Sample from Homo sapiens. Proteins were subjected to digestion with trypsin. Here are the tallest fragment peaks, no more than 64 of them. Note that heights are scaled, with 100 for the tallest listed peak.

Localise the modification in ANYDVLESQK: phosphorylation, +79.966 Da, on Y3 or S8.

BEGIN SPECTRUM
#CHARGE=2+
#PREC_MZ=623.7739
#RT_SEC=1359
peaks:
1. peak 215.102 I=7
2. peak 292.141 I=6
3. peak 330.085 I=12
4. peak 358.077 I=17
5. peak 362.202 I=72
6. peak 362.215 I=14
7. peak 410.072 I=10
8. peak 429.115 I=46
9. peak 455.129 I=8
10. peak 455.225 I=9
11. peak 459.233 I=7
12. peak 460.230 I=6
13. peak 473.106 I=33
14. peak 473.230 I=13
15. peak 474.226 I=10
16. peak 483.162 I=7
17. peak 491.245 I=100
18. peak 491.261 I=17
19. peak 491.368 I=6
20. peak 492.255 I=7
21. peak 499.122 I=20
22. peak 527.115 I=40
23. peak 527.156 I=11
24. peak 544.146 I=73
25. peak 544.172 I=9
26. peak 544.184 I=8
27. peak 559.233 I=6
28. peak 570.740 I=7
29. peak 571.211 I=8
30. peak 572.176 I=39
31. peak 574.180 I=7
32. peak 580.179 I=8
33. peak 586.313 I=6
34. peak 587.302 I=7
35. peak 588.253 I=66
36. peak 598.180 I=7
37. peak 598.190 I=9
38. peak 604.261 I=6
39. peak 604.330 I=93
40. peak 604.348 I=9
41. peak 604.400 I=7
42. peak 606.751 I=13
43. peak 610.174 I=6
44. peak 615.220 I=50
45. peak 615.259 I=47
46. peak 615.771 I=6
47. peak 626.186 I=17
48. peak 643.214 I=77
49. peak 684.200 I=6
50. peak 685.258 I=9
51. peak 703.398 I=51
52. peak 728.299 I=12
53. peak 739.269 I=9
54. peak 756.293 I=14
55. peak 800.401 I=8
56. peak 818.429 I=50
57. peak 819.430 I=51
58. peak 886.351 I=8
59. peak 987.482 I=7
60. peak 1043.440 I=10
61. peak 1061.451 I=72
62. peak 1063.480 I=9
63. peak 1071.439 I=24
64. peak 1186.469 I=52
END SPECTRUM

Fits Y3, not S8: y4 at 491.245, y5 at 604.330 and b5 at 643.214. The site is Y3: ANY[Phospho]DVLESQK.

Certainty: near certain, 99%
Explained peaks: 362.20 (y3 +SQK), 491.25 (y4 +E), 604.33 (y5 +L), 703.40 (y6 +V), 818.43 (y7 +D), 1061.45 (y8 +Y[Phospho]), 588.25 (y9^2 +N), 429.12 (b3 +ANY[Phospho]), 544.15 (b4 +D), 643.21 (b5 +V), 756.29 (b6 +L), 473.23 (y4-H2O), 474.23 (y4-NH3), 586.31 (y5-H2O), 587.30 (y5-NH3), 800.40 (y7-H2O), 1043.44 (y8-H2O), 527.12 (b4-NH3), 626.19 (b5-NH3), 739.27 (b6-NH3), 615.22 (a5), 728.30 (a6), 615.26 (p-NH3^2), 215.10 (internal DV), 330.09 (internal NY[Phospho]-CO), 358.08 (internal NY[Phospho]), 473.11 (internal NY[Phospho]D), 572.18 (internal NY[Phospho]DV), 819.43 (y7+i)